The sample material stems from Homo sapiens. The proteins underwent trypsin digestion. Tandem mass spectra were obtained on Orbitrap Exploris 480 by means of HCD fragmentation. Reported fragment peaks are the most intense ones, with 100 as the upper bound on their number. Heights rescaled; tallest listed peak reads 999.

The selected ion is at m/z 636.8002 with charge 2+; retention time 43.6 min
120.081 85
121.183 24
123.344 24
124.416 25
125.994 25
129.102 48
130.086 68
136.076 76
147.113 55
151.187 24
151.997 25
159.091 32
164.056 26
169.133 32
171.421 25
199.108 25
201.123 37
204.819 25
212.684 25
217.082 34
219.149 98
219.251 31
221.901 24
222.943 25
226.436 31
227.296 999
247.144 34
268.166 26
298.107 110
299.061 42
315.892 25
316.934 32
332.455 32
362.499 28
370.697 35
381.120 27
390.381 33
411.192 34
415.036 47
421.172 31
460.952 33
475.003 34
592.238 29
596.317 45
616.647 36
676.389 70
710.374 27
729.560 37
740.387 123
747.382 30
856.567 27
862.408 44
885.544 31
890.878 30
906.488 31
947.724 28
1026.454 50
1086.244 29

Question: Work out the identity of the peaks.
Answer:
y1 +K: 147.113
y2 +C[Trioxidation]: 298.107
y3 +L: 411.192
y8: 1026.454
b2 +FV: 247.144
b6: 747.382
b7 +D: 862.408
y1-H2O: 129.102
y1-NH3: 130.086
a2: 219.149
imm. F: 120.081
imm. Y: 136.076

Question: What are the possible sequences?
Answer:
1. FVYHLSDLC[Trioxidation]K (prob. 90%)